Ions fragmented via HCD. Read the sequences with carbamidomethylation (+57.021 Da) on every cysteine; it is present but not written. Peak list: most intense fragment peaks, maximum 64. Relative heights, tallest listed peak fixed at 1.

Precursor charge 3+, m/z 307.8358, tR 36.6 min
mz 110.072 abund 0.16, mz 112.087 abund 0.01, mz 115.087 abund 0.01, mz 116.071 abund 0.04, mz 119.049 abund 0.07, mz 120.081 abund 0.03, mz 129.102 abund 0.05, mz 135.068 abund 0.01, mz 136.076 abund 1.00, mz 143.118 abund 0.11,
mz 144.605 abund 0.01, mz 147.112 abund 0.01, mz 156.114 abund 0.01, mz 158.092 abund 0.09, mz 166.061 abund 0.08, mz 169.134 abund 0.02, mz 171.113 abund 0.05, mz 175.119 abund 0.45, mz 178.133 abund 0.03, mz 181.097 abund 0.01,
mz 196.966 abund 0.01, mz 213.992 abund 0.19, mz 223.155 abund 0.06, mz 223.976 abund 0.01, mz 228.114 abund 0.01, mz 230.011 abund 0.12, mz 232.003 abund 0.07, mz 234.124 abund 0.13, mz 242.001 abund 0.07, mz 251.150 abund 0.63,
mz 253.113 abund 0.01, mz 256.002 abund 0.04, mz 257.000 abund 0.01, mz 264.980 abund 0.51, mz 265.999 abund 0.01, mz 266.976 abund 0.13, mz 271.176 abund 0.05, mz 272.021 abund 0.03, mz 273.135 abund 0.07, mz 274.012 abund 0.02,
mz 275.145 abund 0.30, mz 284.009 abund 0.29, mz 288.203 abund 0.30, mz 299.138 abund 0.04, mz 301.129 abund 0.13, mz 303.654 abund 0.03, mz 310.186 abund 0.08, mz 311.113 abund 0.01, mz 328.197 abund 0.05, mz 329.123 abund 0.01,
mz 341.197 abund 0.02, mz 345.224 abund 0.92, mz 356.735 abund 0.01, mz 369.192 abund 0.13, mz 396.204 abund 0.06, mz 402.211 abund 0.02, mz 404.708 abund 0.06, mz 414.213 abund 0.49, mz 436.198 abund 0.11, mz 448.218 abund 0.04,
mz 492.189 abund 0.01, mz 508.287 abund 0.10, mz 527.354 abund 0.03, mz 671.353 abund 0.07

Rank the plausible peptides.
- LHYYGLR: 0.99

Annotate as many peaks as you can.
175.119: y1
288.203: y2
144.605: y2++
345.224: y3
508.287: y4
671.353: y5
404.708: y6++
251.150: b2
414.213: b3
158.092: y1-NH3
271.176: y2-NH3
328.197: y3-NH3
396.204: b3-H2O
223.155: a2
143.118: int GL-CO
171.113: int GL
273.135: int HY-CO
301.129: int HY
110.072: imm(H)
112.087: imm(R-NH3)
136.076: imm(Y)

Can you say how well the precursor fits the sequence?
The m/z should be 307.8362 in theory, so the error is -1.4 ppm.

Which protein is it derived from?
DNA-directed RNA polymerase III subunit RPC5 (POLR3E, Q9NVU0), residues 208 to 214.

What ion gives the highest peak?
The ion at m/z 136.076 is imm(Y), corresponding to the immonium ion of tyrosine.

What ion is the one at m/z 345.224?
The peak at m/z 345.224 is the ion y3, which here means the last 3 residues (GLR), charge 1+.